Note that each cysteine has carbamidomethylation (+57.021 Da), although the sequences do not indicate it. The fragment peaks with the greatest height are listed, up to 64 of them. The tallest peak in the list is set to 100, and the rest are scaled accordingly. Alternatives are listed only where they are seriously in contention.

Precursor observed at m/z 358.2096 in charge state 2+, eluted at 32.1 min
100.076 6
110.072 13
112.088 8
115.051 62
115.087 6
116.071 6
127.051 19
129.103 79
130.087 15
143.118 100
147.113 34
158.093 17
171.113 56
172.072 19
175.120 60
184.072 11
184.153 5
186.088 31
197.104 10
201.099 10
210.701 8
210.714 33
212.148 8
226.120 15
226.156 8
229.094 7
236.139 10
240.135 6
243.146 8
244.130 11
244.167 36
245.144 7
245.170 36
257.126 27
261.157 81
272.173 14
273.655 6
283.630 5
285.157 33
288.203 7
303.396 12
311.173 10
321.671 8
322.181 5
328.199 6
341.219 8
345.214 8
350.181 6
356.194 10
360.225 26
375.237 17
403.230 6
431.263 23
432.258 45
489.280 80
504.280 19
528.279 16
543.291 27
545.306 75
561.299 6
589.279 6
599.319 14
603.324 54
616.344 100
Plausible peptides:
1. VANAVNK [99%]
Molecular formula: C30H54N10O10
Mass error: +3.1 ppm
Bond coverage: 6 of 6
Residues whose order the peaks leave open: none
What each peak is: [(143.118, "a2"), (616.344, "y6"), (261.157, "y2"), (129.103, "y1-H2O"), (545.306, "y5"), (171.113, "b2"), (147.113, "y1"), (285.157, "b3"), (257.126, "internal ANA"), (360.225, "y3"), (431.263, "y4"), (528.279, "y5-NH3"), (130.087, "y1-NH3"), (599.319, "y6-NH3"), (244.130, "y2-NH3"), (356.194, "b4"), (243.146, "y2-H2O"), (328.199, "a4")]
Likely co-fragmented peptide: GGGGGGSIR, 2+, precursor 359.19. Ions: b2 115.051, b3 172.072, y1 175.120, b4 229.094, y2 288.203, y3 375.237, y4 432.258, y5 489.280, y7 603.324

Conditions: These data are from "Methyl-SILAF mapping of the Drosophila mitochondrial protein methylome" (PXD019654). Sample from Drosophila melanogaster. The digesting enzyme was trypsin. The fragments were produced by HCD.